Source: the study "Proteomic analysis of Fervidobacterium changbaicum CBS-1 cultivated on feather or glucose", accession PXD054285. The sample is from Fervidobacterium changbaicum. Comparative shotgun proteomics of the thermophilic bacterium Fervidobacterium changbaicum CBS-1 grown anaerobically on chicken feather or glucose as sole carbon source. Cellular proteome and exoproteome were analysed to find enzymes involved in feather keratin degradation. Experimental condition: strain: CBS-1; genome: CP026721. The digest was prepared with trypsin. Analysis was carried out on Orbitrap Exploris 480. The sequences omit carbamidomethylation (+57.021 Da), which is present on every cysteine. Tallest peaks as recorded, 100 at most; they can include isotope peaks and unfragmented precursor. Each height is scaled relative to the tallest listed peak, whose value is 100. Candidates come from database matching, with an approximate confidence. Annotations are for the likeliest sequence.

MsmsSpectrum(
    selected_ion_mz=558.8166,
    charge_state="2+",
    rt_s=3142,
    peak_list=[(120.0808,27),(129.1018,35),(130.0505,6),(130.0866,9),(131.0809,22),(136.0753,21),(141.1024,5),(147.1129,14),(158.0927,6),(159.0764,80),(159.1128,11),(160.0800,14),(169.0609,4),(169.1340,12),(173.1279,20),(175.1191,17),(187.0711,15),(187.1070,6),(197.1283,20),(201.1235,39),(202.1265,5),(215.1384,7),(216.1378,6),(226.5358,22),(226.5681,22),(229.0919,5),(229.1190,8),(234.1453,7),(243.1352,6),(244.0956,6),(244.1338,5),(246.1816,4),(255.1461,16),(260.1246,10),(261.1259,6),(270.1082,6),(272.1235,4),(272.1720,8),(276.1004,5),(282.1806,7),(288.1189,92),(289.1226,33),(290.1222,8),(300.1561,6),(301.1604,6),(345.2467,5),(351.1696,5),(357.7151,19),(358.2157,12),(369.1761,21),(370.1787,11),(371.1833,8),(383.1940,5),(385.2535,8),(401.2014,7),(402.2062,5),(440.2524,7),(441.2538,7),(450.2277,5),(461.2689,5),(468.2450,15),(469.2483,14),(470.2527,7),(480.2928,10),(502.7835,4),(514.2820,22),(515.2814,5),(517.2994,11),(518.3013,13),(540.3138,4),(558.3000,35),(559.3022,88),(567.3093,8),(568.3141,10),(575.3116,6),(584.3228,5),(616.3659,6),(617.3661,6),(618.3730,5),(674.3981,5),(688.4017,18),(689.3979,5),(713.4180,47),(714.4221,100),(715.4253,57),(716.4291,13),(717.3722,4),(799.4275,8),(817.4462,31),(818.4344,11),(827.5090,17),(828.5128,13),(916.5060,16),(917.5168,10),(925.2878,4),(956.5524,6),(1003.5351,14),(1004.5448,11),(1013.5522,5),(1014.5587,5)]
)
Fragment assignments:
  129.1018 y1-18
  130.0866 y1-17
  147.1129 y1
  173.1279 a2
  201.1235 b2
  202.1265 b2+i
  216.1378 y2-18
  234.1453 y2
  282.1806 b3-18
  461.2689 y4
  575.3116 y5
  688.4017 y6
  799.4275 y7-18
  817.4462 y7
  916.5060 y8
  917.5168 y8+i
  1003.5351 y9
  1004.5448 y9+i
Match: LSVEINNLSK, probability 99%
PTMs: none
Theoretical neutral mass: 1115.6186 Da
Error: +0.0 ppm
Stretches of unproven order: N7-L8
Probably co-isolated: TGELPVGDVVK [z=2] - b2 159.0764, y2 246.1816, b3 288.1189, b4 401.2014, y5 517.2994, y6 616.3659, y7 713.4180